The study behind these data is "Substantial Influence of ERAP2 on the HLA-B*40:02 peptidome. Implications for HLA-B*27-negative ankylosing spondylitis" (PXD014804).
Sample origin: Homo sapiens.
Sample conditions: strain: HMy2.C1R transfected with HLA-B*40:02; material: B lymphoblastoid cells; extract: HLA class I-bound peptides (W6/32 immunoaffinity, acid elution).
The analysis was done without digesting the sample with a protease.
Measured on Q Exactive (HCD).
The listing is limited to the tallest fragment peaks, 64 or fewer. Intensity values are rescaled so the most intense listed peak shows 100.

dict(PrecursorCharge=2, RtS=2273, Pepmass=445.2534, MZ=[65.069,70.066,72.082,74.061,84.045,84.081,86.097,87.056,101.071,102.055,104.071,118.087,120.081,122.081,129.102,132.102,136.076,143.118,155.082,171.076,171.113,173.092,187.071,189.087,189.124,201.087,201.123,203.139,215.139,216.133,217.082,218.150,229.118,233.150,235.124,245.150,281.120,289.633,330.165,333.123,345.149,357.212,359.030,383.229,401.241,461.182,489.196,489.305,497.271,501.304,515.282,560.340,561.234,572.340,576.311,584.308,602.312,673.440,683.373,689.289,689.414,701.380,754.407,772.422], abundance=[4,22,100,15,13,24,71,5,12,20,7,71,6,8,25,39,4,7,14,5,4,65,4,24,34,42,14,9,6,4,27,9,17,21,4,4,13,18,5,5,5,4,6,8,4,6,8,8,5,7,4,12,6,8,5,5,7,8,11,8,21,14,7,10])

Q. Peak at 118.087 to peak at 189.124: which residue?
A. The residue matching the gap of 71.037 is alanine (A), residue mass 71.037.

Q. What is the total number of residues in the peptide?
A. Residues: 9.

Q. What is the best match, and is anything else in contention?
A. AESKVSVAV
Certainty: high, 98%
Could also be: none found

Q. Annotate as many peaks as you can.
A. imm(V) (72.082); imm(E-H2O) (84.045); imm(K-NH3) (84.081); imm(E) (102.055); y1 (118.087); y2-H2O (171.113); a2 (173.092); internal ES-CO (189.087); y2 (189.124); b2 (201.087); internal SK (216.133); internal ES (217.082); y4-H2O (357.212); b5-H2O (497.271); b5 (515.282); b6-H2O (584.308); b6 (602.312); b7-H2O (683.373); y7 (689.414); b7 (701.380); b8-H2O (754.407); b8 (772.422)

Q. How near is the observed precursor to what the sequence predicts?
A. The expected m/z is 445.2531, making the error +0.7 ppm.

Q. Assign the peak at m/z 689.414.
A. Peak m/z 689.414 -> y7: the last 7 residues (SKVSVAV), charge 1+.

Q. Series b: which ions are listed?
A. b2, b5, b6, b7 and b8.